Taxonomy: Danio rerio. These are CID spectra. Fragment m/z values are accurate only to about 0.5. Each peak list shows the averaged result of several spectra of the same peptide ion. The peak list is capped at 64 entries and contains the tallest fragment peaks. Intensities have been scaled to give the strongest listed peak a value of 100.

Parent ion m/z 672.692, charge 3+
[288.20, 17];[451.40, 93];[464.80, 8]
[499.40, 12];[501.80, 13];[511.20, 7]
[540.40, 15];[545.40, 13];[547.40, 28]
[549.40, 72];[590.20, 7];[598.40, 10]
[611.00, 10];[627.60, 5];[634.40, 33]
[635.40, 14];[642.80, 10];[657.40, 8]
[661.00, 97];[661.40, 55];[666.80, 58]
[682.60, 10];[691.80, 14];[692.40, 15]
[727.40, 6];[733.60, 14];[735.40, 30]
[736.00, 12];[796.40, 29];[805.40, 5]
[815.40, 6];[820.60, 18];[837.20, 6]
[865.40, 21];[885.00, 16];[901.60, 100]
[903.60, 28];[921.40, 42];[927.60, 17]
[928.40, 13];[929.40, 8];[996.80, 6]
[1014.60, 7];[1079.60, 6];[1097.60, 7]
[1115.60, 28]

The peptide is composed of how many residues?
It contains 19 residues.

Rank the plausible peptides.
LVIGQDGIMSTPAVSC(cam)VIR - 99%

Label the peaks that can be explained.
y2	288.20
y8^2	451.40
y9^2	501.80
y10^2	545.40
y4	547.40
b11-H2O^2	549.40
y11^2	611.00
y5	634.40
y5 13C	635.40
b13^2	642.80
prec-H2O^3	666.80
b14^2	691.80
y6	733.60
b15^2	735.40
b8	796.40
b16^2	815.40
y16-H2O^2	837.20
b17^2	865.40
y8	901.60
b18^2	921.40
b9	927.60
b9 13C	928.40
b10	1014.60
b11-H2O	1097.60
b11	1115.60

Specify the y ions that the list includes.
y2, y4, y5, y6, y8, y9, y10 and y11.

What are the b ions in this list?
b8, b9, b10, b11, b13, b14, b15, b16, b17 and b18.